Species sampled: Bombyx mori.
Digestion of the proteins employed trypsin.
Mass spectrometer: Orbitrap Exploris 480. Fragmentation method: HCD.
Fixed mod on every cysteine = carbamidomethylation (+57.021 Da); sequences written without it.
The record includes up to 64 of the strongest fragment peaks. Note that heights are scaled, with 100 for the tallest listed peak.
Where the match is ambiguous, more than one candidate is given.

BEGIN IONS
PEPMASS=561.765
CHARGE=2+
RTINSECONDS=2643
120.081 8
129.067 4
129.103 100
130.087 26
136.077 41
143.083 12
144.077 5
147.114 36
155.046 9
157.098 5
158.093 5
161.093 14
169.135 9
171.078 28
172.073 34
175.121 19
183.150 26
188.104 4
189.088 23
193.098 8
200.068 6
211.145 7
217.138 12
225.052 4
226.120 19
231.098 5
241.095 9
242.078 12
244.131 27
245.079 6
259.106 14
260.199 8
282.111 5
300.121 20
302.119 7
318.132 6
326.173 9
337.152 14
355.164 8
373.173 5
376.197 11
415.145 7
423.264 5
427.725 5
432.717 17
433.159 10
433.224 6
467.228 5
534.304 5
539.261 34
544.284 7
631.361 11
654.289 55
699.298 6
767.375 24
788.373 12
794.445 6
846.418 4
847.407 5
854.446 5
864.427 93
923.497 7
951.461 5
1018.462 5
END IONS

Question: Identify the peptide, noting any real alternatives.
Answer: NGSPIDYSGGR
Confidence: secure, 99%
Close rivals: -

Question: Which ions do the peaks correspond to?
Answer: y8 at 864.427 | y6 at 654.289 | immonium Y at 136.077 | y5 at 539.261 | b2 at 172.073 | internal PI-CO at 183.150 | y7 at 767.375 | y1 at 175.121 | y8²⁺ at 432.717 | b3 at 259.106 | b3-NH3 at 242.078 | y4 at 376.197 | b2-NH3 at 155.046 | b3-H2O at 241.095 | internal PID at 326.173 | internal PI at 211.145 | y9 at 951.461 | a2 at 144.077 | y9-H2O²⁺ at 467.228 | y8-NH3 at 847.407 | y1-NH3 at 158.093 | y8-H2O at 846.418

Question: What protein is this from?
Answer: Protein disulfide-isomerase (PDI, Q9GPH2), residues 107 to 117.

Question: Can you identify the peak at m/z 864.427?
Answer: m/z 864.427 is assigned as y8, that is, the last 8 residues (PIDYSGGR), charge 1+.